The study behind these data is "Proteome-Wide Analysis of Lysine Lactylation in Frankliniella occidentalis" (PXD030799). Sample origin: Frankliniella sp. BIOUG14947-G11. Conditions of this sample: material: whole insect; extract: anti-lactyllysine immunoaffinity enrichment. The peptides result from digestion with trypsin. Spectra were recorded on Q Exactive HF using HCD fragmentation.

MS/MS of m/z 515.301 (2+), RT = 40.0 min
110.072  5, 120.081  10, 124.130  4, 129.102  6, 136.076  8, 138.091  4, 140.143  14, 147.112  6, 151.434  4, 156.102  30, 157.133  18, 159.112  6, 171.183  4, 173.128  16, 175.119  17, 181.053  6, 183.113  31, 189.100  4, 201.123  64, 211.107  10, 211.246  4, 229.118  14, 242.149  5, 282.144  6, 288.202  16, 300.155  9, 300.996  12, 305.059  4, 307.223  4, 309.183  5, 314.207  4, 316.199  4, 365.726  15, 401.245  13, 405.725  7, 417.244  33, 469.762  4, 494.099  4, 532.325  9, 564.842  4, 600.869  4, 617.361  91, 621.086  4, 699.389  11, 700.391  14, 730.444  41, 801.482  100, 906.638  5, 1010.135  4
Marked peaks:
m/z 175.119: y(1)
m/z 201.123: a(2)
m/z 211.107: b(2)-H2O
m/z 229.118: b(2)
m/z 282.144: b(3)-H2O
m/z 288.202: y(2)
m/z 300.155: b(3)
m/z 309.183: y(4)(2+)
m/z 314.207: internal-LK(lac)
m/z 365.726: y(5)(2+)
m/z 401.245: y(6)(2+)
m/z 417.244: y(3)
m/z 617.361: y(4)
m/z 730.444: y(5)
m/z 801.482: y(6)
Peptide call: EVALK(lac)ELR
Confidence: high
Next best: none found
Mods: lactylation on K5
Elemental formula: C45H80N12O15
Bond coverage: 6 of 7
Neutral mass: 1028.587 Da
Residues whose order the peaks leave open: E1-V2